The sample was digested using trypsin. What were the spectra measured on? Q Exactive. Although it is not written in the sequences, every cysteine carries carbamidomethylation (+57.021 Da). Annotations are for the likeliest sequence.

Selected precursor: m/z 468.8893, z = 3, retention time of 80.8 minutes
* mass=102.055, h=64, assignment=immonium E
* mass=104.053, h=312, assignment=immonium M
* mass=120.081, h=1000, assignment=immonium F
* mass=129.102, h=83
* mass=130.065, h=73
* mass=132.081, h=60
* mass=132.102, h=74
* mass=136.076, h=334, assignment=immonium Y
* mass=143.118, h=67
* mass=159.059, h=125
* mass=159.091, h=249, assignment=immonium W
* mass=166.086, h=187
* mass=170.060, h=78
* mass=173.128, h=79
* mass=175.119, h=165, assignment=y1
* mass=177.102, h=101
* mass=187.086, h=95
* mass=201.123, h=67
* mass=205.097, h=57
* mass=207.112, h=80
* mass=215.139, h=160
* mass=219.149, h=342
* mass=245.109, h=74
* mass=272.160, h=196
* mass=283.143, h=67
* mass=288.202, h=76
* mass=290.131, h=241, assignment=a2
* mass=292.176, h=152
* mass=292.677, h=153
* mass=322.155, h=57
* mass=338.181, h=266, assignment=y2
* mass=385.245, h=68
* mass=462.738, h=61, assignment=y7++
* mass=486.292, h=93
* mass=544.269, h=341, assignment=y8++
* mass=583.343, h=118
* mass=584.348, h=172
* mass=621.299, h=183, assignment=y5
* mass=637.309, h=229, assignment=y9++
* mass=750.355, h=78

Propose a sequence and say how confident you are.
  MWYFRPGEYR, probability 0.99

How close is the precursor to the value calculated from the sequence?
Using the theoretical m/z of 468.8888, one obtains an error of +1.1 ppm.

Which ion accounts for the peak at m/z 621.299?
The m/z 621.299 peak is y5, meaning the last 5 residues (PGEYR), charge 1+.